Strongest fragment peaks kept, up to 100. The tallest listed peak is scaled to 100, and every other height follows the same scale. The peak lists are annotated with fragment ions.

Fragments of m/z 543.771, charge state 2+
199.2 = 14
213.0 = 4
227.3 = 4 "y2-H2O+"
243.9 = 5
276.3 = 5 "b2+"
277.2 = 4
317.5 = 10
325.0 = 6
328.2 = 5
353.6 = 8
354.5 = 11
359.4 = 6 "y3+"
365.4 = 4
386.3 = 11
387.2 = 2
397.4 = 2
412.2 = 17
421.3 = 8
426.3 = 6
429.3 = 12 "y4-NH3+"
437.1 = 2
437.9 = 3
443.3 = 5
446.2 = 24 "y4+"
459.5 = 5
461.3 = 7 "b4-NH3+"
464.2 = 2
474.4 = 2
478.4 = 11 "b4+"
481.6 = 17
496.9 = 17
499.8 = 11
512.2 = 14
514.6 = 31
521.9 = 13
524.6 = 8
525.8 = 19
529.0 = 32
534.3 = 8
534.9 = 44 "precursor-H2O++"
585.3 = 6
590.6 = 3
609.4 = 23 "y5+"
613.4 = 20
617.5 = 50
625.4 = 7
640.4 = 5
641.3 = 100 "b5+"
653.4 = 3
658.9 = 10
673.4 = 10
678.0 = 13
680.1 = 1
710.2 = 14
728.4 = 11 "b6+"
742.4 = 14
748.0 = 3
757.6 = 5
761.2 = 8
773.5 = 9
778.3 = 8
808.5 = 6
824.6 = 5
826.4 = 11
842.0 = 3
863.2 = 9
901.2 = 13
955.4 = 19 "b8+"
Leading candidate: FQMAYSNLL
Reliability: confident
Other contenders: none in contention
Modified residues: none; Share of listed intensity explained: 33%; Bond coverage: 5 of 8; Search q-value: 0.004; Taxon: Homo sapiens; Cleavage: one end was not made by the enzyme

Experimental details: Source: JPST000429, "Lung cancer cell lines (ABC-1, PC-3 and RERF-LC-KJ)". Sampled organism(s): Homo sapiens. Recorded for this sample: strain: RERF-LC-KJ; material: cells; health: lung adenocarcinoma. Proteolytic enzyme: trypsin. The instrument in this experiment was LTQ Orbitrap; ions were fragmented by CID. Fragments were measured at unit resolution, so match them within 0.5 m/z.